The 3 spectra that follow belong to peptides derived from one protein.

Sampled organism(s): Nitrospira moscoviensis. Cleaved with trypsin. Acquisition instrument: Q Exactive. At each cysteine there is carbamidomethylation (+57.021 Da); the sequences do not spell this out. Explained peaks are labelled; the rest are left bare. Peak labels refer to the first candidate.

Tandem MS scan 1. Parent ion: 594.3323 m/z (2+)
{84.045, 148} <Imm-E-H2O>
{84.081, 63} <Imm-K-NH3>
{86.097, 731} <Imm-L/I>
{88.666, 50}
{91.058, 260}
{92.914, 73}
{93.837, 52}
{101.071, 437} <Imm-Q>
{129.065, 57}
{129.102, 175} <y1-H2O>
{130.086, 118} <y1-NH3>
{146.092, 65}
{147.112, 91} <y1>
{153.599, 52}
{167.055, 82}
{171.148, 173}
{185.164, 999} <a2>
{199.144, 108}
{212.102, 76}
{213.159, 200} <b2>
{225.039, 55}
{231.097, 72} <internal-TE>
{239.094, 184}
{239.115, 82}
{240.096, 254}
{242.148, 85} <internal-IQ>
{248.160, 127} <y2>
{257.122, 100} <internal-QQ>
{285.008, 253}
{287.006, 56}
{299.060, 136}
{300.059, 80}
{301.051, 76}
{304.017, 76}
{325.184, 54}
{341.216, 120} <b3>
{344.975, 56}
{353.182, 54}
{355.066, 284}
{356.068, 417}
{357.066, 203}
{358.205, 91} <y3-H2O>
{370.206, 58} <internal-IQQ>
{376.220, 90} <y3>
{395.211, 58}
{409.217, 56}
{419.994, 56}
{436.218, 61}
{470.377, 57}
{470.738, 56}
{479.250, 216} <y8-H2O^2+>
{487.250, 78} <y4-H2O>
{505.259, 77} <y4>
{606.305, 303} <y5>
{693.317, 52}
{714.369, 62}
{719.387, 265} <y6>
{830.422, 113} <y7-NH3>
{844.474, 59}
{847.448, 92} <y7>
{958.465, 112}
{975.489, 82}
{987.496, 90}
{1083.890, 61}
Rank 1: VIQQITEQTK, very high, 99%

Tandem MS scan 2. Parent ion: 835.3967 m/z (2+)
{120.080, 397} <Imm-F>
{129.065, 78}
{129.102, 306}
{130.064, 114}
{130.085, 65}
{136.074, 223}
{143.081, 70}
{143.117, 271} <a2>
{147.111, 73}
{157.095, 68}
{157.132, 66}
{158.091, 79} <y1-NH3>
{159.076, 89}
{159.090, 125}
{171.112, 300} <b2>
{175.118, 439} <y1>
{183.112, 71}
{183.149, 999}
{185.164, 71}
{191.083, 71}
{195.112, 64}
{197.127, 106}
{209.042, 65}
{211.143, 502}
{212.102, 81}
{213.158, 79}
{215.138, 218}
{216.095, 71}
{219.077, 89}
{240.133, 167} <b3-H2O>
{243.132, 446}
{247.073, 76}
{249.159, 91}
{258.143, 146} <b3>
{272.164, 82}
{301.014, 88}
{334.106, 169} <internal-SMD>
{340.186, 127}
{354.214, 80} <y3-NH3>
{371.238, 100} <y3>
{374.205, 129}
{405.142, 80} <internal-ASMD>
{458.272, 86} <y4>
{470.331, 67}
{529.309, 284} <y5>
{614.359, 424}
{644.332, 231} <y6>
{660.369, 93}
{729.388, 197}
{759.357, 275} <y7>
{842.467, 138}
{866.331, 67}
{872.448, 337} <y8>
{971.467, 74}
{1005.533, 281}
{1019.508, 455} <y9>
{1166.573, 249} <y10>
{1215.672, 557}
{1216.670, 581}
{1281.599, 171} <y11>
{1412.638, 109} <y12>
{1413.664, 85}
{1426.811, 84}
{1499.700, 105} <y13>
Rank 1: VASMDFFLDDASPVR, very high, 99%

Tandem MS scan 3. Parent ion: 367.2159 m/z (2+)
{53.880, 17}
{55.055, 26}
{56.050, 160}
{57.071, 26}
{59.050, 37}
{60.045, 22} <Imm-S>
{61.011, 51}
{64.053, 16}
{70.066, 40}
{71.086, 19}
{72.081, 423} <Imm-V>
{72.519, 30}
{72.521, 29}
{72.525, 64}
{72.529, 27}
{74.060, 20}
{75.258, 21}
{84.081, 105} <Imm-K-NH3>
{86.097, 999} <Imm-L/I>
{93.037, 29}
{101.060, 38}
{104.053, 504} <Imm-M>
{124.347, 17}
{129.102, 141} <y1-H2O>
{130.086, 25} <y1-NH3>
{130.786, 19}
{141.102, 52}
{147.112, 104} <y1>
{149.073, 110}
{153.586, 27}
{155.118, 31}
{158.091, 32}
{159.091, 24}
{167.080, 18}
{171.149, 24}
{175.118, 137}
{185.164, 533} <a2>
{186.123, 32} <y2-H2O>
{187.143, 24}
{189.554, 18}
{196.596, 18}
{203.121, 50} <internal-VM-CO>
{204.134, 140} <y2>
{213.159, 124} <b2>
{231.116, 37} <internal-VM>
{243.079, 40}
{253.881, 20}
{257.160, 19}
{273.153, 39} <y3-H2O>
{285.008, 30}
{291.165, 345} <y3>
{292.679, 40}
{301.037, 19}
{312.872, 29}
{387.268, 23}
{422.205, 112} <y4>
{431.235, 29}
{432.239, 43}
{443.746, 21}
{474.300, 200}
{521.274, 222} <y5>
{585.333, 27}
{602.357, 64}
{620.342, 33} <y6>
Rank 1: LVVMSGK, very high, 99%

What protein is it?
Iron-sulfur cluster carrier protein (NITMOv2_0339, A0A0K2G844).

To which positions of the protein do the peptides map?
VIQQITEQTK (24-33), LVVMSGK (46-52), VASMDFFLDDASPVR (116-130).

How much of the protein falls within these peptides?
Residues covered: 32; residues in the protein: 308; coverage: 10%.